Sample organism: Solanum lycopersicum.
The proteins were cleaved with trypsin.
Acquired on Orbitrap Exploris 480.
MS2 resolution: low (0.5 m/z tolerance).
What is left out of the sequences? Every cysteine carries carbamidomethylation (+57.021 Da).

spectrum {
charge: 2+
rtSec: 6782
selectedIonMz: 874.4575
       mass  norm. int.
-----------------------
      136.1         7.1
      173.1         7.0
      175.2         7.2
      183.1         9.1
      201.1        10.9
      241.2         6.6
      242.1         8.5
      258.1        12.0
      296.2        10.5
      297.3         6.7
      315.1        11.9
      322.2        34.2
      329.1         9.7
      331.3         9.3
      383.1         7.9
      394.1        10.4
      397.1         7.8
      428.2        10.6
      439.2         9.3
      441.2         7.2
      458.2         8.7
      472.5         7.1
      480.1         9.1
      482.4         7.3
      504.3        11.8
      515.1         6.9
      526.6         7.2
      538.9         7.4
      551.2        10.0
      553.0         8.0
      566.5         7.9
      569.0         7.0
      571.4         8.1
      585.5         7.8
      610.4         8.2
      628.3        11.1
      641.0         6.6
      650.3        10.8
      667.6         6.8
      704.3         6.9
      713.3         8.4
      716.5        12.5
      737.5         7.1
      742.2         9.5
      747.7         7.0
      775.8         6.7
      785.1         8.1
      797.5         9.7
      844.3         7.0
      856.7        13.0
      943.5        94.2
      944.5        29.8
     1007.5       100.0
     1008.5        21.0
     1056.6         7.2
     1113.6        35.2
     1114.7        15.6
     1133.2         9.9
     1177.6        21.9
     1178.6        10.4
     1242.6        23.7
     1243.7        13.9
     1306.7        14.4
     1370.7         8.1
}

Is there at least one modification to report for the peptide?
Yes, oxidation on M10.

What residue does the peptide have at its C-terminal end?
R, that is, arginine.

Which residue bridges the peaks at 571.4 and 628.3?
Subtraction gives 56.9, which matches the residue mass of glycine (G) (57.0).

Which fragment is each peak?
175.2 [y1], 322.2 [y2], 551.2 [y4], 650.3 [y5], 797.5 [y6], 1007.5 [y8], 504.3 [y8^2+], 1177.6 [y10], 1306.7 [y11], 201.1 [b2], 571.4 [b5], 628.3 [b6], 183.1 [b2-18], 296.2 [b3-18], 610.4 [b6-18], 173.1 [a2], 1008.5 [y8 iso1], 1178.6 [y10 iso1]

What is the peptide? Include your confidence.
ISLQEGLPLM(ox)VNDFR
ID confidence: 99%

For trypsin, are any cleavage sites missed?
There are none.

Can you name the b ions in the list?
b2, b5 and b6.

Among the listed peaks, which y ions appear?
y1, y2, y4, y5, y6, y8, y10 and y11.

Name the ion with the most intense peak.
The peak at m/z 1007.5 comes from y8, that is, the last 8 residues (PLMVNDFR), charge 1+.